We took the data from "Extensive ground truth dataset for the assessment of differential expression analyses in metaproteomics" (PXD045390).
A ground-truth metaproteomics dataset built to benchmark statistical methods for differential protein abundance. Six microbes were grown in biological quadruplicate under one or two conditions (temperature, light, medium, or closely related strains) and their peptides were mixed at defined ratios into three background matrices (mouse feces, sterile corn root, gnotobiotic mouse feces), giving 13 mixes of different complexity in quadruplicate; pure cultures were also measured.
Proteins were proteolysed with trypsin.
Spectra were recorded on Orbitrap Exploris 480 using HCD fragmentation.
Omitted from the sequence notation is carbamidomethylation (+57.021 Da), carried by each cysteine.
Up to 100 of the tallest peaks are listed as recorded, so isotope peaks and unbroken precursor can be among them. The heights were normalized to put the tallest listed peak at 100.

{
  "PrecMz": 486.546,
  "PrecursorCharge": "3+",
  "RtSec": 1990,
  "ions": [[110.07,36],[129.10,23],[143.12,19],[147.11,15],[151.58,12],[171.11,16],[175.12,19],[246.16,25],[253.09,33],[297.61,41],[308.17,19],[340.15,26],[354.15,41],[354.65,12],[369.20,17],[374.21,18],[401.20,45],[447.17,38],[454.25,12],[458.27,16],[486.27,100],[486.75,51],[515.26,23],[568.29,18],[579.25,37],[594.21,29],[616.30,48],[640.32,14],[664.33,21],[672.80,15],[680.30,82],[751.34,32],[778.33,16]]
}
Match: DHGHM(+15.99)LATGM(+15.99)EAR, probability 99%
Formula: C57H92N20O21S2; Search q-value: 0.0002; Observed mass: 1456.616 Da; Order taken from the database: D1-H2, G3-H4, G9-E11
Assigned peaks: 175.12 -> y1+ | 246.16 -> y2+ | 579.25 -> y5+ | 680.30 -> y6+ | 751.34 -> y7+ | 253.09 -> b2+ | 447.17 -> b4+ | 594.21 -> b5+ | 297.61 -> b5++ | 354.15 -> b6++ | 778.33 -> b7+ | 616.30 -> y6-CH4SO+ | 110.07 -> immonium H | 354.65 -> b6++ 13C